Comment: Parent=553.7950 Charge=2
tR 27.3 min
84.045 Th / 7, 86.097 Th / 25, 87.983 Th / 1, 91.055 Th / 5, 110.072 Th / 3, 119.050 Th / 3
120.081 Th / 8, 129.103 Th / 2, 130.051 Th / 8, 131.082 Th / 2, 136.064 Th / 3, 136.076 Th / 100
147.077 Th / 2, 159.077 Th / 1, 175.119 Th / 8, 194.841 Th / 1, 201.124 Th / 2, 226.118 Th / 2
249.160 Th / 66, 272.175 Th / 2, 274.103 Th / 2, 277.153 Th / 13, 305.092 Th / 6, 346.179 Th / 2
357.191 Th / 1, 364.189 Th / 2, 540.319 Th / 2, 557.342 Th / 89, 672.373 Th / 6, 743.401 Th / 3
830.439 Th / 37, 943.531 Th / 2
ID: YLSADPATLR
Match probability: 0.99
Molecular formula: C49H79N13O16
Matched intensity: 87%
Backbone bonds with an ion: 6 of 9
Protein: Alpha-aminoadipate reductase (SMACR_01210, A0A8S8ZNX2)
Measured neutral mass: 1105.575 Da
Assigned peaks:
84.045 Th / 7 "unknown", 86.097 Th / 25 "immonium L/I", 87.983 Th / 1 "unknown", 91.055 Th / 5 "unknown", 110.072 Th / 3 "unknown", 119.050 Th / 3 "unknown"
120.081 Th / 8 "unknown", 129.103 Th / 2 "unknown", 130.051 Th / 8 "unknown", 131.082 Th / 2 "SA-CO internal", 136.064 Th / 3 "unknown", 136.076 Th / 100 "immonium Y"
147.077 Th / 2 "unknown", 159.077 Th / 1 "SA internal", 175.119 Th / 8 "y1", 194.841 Th / 1 "unknown", 201.124 Th / 2 "LS internal", 226.118 Th / 2 "unknown"
249.160 Th / 66 "a2", 272.175 Th / 2 "unknown", 274.103 Th / 2 "SAD internal", 277.153 Th / 13 "b2", 305.092 Th / 6 "unknown", 346.179 Th / 2 "b3-H2O"
357.191 Th / 1 "unknown", 364.189 Th / 2 "b3", 540.319 Th / 2 "y5-NH3", 557.342 Th / 89 "y5", 672.373 Th / 6 "y6", 743.401 Th / 3 "y7"
830.439 Th / 37 "y8", 943.531 Th / 2 "y9"

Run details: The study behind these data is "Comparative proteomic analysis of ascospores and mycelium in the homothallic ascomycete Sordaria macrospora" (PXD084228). Origin (species): Sordaria macrospora. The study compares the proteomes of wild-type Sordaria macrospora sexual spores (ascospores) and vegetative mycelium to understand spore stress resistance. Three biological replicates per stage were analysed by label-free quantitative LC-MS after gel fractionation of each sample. Sample details: genotype: wild type; medium: SWG medium. The enzyme used for digestion was trypsin. Spectra were acquired by HCD fragmentation; the instrument was Q Exactive HF.